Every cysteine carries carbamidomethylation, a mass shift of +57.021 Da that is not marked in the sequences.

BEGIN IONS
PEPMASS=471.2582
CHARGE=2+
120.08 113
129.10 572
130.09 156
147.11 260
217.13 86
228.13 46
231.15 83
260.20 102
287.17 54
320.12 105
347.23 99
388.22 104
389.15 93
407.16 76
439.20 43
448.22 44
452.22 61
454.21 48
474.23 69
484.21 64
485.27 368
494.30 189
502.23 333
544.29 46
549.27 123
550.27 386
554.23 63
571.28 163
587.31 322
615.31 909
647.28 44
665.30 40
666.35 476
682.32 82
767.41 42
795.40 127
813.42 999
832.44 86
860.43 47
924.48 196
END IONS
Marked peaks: y1 +K 147.11, y2 +I 260.20, y3 +S 347.23, y4 +F 494.30, y6 +GD 666.35, y7 +F 813.42, b4 448.22, b6 +FS 682.32, b7 +I 795.40, y1-H2O 129.10, y1-NH3 130.09, b6-NH3 665.30, a7 767.41, FGD internal 320.12, GDFS internal 407.16, immonium F 120.08
Top candidate: KFGDFSIK
Probability correct: 99%
Modifications: none
Monoisotopic mass: 940.5018 Da
Error: +0.0 ppm
Explained intensity: 48%
Bonds covered: 6 of 7
Residues whose order the peaks leave open: G3-D4

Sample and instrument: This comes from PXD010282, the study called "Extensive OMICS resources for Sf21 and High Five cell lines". Species in the dataset: Spodoptera frugiperda and Trichoplusia ni. Recorded for this sample: strain: High Five; material: cells; extract: tryptic peptides, high pH reversed-phase prefractionated; method: MaxQuant Andromeda peak list, HCD FTMS. Digested with trypsin. Charge deconvolution was applied to those fragments whose charge was readable.